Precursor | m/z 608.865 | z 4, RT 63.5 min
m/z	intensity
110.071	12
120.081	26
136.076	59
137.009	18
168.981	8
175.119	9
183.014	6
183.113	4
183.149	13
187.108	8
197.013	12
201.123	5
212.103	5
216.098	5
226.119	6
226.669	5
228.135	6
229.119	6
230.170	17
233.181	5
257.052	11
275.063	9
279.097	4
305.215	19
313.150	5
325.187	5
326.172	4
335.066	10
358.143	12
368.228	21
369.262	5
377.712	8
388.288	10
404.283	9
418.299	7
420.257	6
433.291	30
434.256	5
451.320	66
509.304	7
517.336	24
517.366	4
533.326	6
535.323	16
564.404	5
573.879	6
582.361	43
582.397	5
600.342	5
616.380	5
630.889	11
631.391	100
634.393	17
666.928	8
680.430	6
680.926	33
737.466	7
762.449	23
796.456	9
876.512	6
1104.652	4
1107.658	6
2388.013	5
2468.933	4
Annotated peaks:
m/z 451.32: y1+
m/z 582.36: y2+
m/z 796.46: y4+
m/z 369.26: b1++
m/z 433.29: b2++
m/z 517.34: b4++
m/z 573.88: b5++
m/z 631.39: b6++
m/z 680.93: b7++
m/z 737.47: b8++
m/z 876.51: b10++
m/z 201.12: internal LD-CO
m/z 226.12: internal QP
m/z 229.12: internal LD
m/z 279.10: internal YD
m/z 136.08: imm(Y)
m/z 305.22: whole tag
Call: [+304.2071]-K[+304.2071]QPALDVLYDVMK[+304.2071], probability 0.99
PTMs: a TMTpro tag on the N-terminus, a TMTpro tag on K1 and a TMTpro tag on K13
Elemental formula: C93[13C]21H189N19[15N]6O29S
Monoisotopic mass: 2431.4330 Da
Backbone bonds with an ion: 11 of 12
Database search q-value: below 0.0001
Taxon: Homo sapiens
Precursor neutral mass: 2431.431 Da
Order not shown by the fragments: P3-A4

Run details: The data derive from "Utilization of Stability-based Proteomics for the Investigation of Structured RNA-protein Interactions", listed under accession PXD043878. Species sampled: Homo sapiens. Enzyme used for proteolysis: trypsin. Fragmentation was carried out by HCD, with Orbitrap Exploris 480 as the instrument.